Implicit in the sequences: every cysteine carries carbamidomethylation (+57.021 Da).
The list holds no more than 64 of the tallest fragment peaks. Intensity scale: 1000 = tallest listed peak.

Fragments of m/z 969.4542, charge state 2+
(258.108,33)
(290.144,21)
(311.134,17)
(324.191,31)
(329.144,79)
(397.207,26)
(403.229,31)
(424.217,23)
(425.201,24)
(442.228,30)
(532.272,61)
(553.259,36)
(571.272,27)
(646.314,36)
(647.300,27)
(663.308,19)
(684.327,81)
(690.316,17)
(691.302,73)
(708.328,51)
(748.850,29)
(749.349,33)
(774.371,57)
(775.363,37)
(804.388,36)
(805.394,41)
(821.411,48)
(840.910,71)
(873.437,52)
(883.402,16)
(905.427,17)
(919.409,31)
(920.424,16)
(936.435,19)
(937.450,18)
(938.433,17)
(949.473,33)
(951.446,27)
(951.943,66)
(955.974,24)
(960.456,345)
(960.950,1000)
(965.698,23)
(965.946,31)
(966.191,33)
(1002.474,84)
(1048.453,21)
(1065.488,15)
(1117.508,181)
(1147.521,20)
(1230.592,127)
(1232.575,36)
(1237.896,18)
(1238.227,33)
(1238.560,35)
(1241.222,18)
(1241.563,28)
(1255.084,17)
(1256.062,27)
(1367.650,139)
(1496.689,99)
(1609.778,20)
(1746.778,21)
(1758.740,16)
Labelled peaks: 290.14 (y2), 403.23 (y3), 532.27 (y4), 646.31 (y5), 774.37 (y6), 873.44 (y7), 1002.47 (y8), 1117.51 (y9), 1230.59 (y10), 1367.65 (y11), 684.33 (y11++), 1496.69 (y12), 748.85 (y12++), 1609.78 (y13), 805.39 (y13++), 840.91 (y14++), 905.43 (y15++), 258.11 (b2), 329.14 (b3), 442.23 (b4), 571.27 (b5), 708.33 (b6), 821.41 (b7), 936.44 (b8), 1065.49 (b9), 311.13 (b3-H2O), 424.22 (b4-H2O), 425.20 (b4-NH3), 553.26 (b5-H2O), 690.32 (b6-H2O), 691.30 (b6-NH3), 804.39 (b7-NH3), 919.41 (b8-NH3), 1048.45 (b9-NH3), 1147.52 (b10-NH3), 1746.78 (b15-NH3), 960.46 (precursor-H2O++), 960.95 (precursor-NH3++), 749.35 (y12++ iso1)
Leading candidate: QEAIEHIDEVQNEIDR [high, 99%]
Modifications: none; Formula: C80H128N24O32; Calculated mass: 1936.9126 Da; Mass error: -9.7 ppm; Cleavages seen: 14 of 15; Stretches of unproven order: D15-R16

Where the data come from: Species of origin: Homo sapiens. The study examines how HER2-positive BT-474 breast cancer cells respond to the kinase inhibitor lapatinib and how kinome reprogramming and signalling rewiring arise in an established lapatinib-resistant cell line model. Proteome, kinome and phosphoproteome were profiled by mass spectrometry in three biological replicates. Sample details: strain: BT-474; material: cultured breast cancer cells; extract: full proteome, hydrophilic strong anion exchange fractionation; fraction: 24. Peptide fragmentation: HCD.